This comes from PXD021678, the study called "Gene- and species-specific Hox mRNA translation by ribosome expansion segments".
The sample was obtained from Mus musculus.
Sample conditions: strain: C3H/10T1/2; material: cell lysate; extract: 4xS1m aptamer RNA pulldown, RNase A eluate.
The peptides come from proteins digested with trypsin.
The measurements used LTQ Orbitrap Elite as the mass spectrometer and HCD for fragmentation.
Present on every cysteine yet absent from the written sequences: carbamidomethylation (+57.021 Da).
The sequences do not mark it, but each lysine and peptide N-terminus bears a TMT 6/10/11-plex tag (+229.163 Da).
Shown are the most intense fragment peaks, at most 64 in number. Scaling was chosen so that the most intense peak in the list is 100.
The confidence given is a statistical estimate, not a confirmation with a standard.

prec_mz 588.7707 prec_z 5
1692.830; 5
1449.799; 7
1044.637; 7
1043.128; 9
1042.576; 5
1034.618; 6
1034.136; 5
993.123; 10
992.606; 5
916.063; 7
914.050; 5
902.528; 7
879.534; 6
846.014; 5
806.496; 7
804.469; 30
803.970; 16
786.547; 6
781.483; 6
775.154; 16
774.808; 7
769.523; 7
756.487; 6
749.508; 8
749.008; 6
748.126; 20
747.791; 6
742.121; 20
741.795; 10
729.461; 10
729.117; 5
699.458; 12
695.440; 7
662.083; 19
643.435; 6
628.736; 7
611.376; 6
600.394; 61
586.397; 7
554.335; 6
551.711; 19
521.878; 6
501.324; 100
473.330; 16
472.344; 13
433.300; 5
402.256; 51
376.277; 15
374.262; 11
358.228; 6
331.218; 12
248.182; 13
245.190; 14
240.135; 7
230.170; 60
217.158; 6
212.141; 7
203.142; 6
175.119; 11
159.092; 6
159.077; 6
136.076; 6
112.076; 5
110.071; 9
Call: TAVVVGTVTDDVRILEVPKLK - 99%
Modified residues: only the fixed ones
Chemical formula: C125[13C]12H238N29[15N]3O37
Mass error: +4.5 ppm
Explained intensity: 52%
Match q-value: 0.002
Source protein: Large ribosomal subunit protein eL18 (Rpl18, P35980)
Neutral mass: 2938.817 Da
Order taken from the database: T7-V8, T9-D11, V12-L15, P18-L20
Annotation:
| m/z | ion |
|---|---|
| 159.08 | int GT |
| 230.17 | whole tag |
| 331.22 | b1 |
| 374.26 | a2 |
| 376.28 | y1 |
| 402.26 | b2 |
| 472.34 | y4^2 |
| 473.33 | a3 |
| 501.32 | b3 |
| 521.88 | y5^2 |
| 551.71 | y10^3 |
| 586.40 | y6^2 |
| 600.39 | b4 |
| 662.08 | y13^3 |
| 699.46 | b5 |
| 747.79 | y16^3 |
| 756.49 | b6 |
| 992.61 | y13^2 |